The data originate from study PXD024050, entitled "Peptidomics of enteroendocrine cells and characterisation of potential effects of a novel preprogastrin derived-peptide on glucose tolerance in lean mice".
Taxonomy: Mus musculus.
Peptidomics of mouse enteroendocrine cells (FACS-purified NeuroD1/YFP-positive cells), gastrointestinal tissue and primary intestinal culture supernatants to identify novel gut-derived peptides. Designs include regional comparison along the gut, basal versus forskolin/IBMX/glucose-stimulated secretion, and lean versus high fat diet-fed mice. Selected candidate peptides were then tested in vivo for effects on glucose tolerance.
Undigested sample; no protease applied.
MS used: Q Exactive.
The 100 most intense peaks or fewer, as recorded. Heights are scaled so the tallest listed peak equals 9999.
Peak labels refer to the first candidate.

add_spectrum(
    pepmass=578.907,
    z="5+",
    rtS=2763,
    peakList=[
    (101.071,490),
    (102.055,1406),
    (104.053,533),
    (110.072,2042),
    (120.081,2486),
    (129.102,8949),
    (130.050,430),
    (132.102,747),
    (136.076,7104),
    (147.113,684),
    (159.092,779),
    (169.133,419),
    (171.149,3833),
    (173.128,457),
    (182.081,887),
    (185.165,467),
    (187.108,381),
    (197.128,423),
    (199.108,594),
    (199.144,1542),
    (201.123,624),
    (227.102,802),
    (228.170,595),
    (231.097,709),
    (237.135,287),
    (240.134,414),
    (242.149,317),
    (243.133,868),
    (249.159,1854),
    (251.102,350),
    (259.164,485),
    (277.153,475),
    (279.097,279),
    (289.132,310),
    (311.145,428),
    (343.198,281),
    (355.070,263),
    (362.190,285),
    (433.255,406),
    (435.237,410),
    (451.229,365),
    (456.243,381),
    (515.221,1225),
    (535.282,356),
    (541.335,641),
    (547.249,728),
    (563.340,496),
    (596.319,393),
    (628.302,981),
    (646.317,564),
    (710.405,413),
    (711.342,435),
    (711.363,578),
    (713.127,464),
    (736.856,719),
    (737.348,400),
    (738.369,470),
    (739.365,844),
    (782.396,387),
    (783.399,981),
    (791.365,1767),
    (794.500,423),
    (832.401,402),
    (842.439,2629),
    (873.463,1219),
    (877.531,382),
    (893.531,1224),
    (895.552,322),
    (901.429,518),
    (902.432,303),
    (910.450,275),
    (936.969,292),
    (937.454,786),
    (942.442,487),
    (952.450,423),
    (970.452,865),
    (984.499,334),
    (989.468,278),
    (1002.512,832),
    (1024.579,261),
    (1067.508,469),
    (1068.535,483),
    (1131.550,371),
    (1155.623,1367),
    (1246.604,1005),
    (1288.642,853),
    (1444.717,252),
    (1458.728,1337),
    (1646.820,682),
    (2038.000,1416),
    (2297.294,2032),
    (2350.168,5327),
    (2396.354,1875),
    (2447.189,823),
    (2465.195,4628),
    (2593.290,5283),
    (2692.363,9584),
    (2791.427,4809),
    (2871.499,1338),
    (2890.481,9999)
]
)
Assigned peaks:
ion	m/z
y1 +K	147.113
y3 +C(cam)K	435.237
y5 +FK	710.405
y6 +Y	873.463
y7 +E	1002.512
y8 +E	1131.550
y11 +DVI	1458.728
y19	2350.168
y20 +D	2465.195
y21 +K	2593.290
y22 +V	2692.363
y23 +V	2791.427
b2 +VV	199.144
b5 +VKD	541.335
y1-18	129.102
y7-18	984.499
y20-18	2447.189
y21-17^2+	1288.642
a2	171.149
precursor	2890.481
internal VK	228.170
internal IE	243.133
internal DY-28	251.102
internal DY	279.097
internal KC(cam)	289.132
internal VKD	343.198
imm. Q	101.071
imm. E	102.055
imm. F	120.081
imm. Y	136.076
Peptide call: VVVKDYGKESQAKDVIEEYFKC(cam)KK - 0.99
Mods: carbamidomethylation on C22
Calculated monoisotopic mass: 2889.4946 Da
Organism: Mus musculus
Measured neutral mass: 2889.499 Da